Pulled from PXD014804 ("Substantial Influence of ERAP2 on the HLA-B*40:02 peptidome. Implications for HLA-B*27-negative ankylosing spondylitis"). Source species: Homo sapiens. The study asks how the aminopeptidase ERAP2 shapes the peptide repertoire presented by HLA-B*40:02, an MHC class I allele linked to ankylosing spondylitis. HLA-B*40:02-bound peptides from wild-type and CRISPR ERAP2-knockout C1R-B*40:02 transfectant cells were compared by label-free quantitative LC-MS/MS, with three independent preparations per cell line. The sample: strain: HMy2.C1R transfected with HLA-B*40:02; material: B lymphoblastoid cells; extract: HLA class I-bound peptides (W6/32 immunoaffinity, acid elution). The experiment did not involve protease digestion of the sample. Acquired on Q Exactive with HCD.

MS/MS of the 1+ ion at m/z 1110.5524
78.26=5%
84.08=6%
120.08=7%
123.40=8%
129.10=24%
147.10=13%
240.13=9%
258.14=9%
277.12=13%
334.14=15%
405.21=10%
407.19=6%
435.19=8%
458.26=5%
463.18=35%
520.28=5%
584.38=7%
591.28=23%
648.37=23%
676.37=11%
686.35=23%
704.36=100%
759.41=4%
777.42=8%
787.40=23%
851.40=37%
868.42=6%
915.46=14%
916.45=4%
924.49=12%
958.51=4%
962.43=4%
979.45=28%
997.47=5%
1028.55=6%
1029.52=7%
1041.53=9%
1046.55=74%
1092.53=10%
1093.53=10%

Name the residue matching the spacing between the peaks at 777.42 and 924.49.
That is a gap of 147.07, so it matches phenylalanine (F) (residue mass 147.07).

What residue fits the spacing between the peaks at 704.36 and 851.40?
Gap of 147.04 observed, consistent with residue mass 147.04 for methionine (M) with oxidation.

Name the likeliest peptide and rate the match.
GEFEKIM(ox)QL
ID confidence: near certain, 99%

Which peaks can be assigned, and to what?
84.08 (Imm-K-17); 120.08 (Imm-F); 240.13 (int EK-18); 258.14 (int EK); 277.12 (int EF); 334.14 (b(3)); 405.21 (int FEK); 407.19 (y(3)); 435.19 (a(4)); 463.18 (b(4)); 520.28 (y(4)); 584.38 (y(5)-64); 591.28 (b(5)); 648.37 (y(5)); 676.37 (a(6)); 686.35 (b(6)-18); 704.36 (b(6)); 759.41 (y(6)-18); 777.42 (y(6)); 787.40 (b(7)-64); 851.40 (b(7)); 915.46 (b(8)-64); 924.49 (y(7)); 962.43 (b(8)-17); 979.45 (b(8)); 1046.55 (precursor-64); 1092.53 (precursor-18); 1093.53 (precursor-17)